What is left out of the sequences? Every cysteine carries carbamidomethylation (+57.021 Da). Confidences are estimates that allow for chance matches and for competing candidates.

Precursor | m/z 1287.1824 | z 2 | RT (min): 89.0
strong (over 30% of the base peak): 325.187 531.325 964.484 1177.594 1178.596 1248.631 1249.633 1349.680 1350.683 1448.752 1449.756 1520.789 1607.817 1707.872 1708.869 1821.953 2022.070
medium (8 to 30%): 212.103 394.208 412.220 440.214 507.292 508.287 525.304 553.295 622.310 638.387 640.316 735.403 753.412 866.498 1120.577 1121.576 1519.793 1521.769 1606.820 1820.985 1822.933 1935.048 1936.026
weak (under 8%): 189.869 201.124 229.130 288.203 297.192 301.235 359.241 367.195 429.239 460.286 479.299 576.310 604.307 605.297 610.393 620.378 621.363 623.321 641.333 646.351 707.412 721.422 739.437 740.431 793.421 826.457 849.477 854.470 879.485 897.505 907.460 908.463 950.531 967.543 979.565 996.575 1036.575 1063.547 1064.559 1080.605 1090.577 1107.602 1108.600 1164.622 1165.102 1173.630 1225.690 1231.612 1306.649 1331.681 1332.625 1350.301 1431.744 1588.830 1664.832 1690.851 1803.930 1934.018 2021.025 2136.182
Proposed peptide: DIPNLSLITSAVTAGGVGNFDATALR, secure, 99%
Calculated mass: 2572.3497 Da
Precursor error: +0.2 ppm
Intensity explained: 65%
Backbone bonds with an ion: 21 of 25
Taxon: Segatella baroniae
Residues whose order the peaks leave open: D1-N4, L25-R26
Identified fragments:
y14 iso1 1350.683
y12 iso1 1178.596
y12 1177.594
y14 1349.680
y15 iso1 1449.756
y17 iso1 1607.817
y18 1707.872
y13 iso1 1249.633
y16 iso1 1520.789
y13 1248.631
y15 1448.752
y5 531.325
int. IPN 325.187
y9 964.484
y17 1606.820
y16 1519.793
b7 753.412
int. PNLSLI 638.387
a5 525.304
y11 iso1 1121.576
y11 1120.577
a4 412.220
b7-H2O 735.403
b8 866.498
b5 553.295
b4 440.214
y10 iso1 1064.559
y10 1063.547
y18-NH3 1690.851
b8-NH3 849.477
y4 460.286
b11-NH3 1108.600
y8 907.460
y6 646.351
y3 359.241
b9 967.543
y7 793.421
b11-H2O 1107.602
y2 288.203
y19-NH3 1803.930
y20 1934.018
y13-NH3 1231.612
y14-H2O 1331.681
b10-H2O 1036.575
a2 201.124
b9-NH3 950.531
y24-NH3 2+ 1164.622

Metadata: Taxon: Segatella baroniae B14. Proteolysis: trypsin. The mass spectrometer used was Q Exactive HF, with HCD as the fragmentation method.